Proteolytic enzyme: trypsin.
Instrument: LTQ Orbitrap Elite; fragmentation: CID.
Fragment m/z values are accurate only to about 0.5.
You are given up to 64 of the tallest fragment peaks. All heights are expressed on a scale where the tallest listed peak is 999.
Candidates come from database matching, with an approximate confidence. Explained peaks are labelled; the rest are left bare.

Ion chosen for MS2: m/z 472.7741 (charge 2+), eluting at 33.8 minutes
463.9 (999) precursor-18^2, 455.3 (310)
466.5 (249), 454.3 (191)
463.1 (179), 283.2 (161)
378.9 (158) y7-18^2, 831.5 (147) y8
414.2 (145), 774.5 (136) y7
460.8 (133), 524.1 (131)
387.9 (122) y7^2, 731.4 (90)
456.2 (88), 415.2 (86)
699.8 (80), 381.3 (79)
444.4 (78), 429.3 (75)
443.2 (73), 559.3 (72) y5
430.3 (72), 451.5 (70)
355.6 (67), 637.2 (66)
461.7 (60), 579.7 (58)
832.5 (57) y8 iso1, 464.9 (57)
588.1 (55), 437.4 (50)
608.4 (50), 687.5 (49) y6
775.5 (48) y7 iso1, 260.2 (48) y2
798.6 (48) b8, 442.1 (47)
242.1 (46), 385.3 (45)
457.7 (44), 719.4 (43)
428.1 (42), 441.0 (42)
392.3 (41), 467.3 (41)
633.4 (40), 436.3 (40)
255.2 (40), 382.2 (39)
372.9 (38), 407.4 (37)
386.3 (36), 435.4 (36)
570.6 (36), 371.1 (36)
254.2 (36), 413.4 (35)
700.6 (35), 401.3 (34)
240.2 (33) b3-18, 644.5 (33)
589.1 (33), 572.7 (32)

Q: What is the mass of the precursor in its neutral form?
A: 943.534 Da = 2 × (m/z − 1.00728).

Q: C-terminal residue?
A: K, lysine.

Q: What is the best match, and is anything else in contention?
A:
* LGSQEGILK (0.99)

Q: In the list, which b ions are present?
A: b8.